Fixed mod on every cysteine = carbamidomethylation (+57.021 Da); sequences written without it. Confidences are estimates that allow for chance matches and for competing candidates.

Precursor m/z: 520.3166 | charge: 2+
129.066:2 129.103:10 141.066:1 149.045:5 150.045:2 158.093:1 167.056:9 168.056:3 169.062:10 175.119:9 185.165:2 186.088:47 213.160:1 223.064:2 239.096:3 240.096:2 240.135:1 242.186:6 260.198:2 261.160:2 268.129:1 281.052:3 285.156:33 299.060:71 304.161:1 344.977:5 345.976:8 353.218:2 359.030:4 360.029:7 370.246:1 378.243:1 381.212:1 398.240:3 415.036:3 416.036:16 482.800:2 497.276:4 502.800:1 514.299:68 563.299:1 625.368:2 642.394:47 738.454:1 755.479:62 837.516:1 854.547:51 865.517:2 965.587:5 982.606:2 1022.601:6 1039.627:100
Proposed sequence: GQVLKPLER 0.99
PTMs: none | Molecular formula: C46H82N14O13 | Mass error: +0.1 ppm | Stretches of unproven order: P6-L7
Ions assigned: 1039.627 -> p; 514.299 -> y4; 755.479 -> y6; 854.547 -> y7; 642.394 -> y5; 186.088 -> b2; 285.156 -> b3; 169.062 -> b2-NH3; 175.119 -> y1; 242.186 -> LK internal; 965.587 -> y8-NH3; 497.276 -> y4-NH3; 398.240 -> b4; 625.368 -> y5-NH3; 185.165 -> VL-CO internal; 982.606 -> y8; 482.800 -> y8-H2O²⁺; 865.517 -> b8; 268.129 -> b3-NH3; 381.212 -> b4-NH3; 158.093 -> a2; 837.516 -> y7-NH3; 738.454 -> y6-NH3; 213.160 -> VL internal; 378.243 -> y6²⁺; 370.246 -> a4; 304.161 -> y2

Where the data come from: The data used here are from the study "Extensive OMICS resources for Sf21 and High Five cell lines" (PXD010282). Species in the dataset: Spodoptera frugiperda and Trichoplusia ni. Protease used: trypsin. The peak lists were processed by MaxQuant, which moves fragments of known charge to their 1+ m/z.